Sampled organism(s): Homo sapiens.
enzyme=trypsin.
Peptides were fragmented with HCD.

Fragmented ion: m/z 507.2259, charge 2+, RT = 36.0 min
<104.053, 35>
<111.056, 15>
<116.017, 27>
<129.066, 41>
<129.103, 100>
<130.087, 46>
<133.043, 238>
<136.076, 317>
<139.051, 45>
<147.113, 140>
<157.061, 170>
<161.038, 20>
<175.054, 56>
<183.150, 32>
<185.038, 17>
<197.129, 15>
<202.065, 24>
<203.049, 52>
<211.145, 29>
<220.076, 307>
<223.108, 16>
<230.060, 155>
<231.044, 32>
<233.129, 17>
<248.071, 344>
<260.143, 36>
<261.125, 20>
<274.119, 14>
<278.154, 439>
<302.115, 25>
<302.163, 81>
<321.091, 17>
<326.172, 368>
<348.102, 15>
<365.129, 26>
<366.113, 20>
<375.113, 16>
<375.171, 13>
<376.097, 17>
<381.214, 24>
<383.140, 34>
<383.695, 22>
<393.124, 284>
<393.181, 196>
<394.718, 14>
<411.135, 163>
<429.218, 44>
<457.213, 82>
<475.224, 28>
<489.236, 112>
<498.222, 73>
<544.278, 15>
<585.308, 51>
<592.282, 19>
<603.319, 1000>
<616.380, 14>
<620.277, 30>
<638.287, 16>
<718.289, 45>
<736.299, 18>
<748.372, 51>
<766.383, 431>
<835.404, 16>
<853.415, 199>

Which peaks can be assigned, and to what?
147.113 [y1 +K]; 278.154 [y2 +M]; 393.181 [y3 +D]; 603.319 [y5 +PL]; 302.163 [y5(2+)]; 766.383 [y6 +Y]; 383.695 [y6(2+)]; 853.415 [y7 +S]; 248.071 [b2 +C[Carbamidomethyl]S]; 411.135 [b3 +Y]; 736.299 [b6 +PLD]; 129.103 [y1-H2O]; 130.087 [y1-NH3]; 260.143 [y2-H2O]; 261.125 [y2-NH3]; 375.171 [y3-H2O]; 489.236 [y4-NH3]; 585.308 [y5-H2O]; 748.372 [y6-H2O]; 835.404 [y7-H2O]; 230.060 [b2-H2O]; 393.124 [b3-H2O]; 718.289 [b6-H2O]; 133.043 [a1]; 220.076 [a2]; 383.140 [a3]; 498.222 [parent-H2O(2+)]; 183.150 [int. PL-CO]; 211.145 [int. PL]; 326.172 [int. PLD]; 457.213 [int. PLDM]; 104.053 [imm. M]; 136.076 [imm. Y]

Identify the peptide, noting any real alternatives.
C[Carbamidomethyl]SYPLDMK
Assignment confidence: 0.99
Also possible: none close

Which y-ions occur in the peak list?
y1, y2, y3, y5, y6 and y7.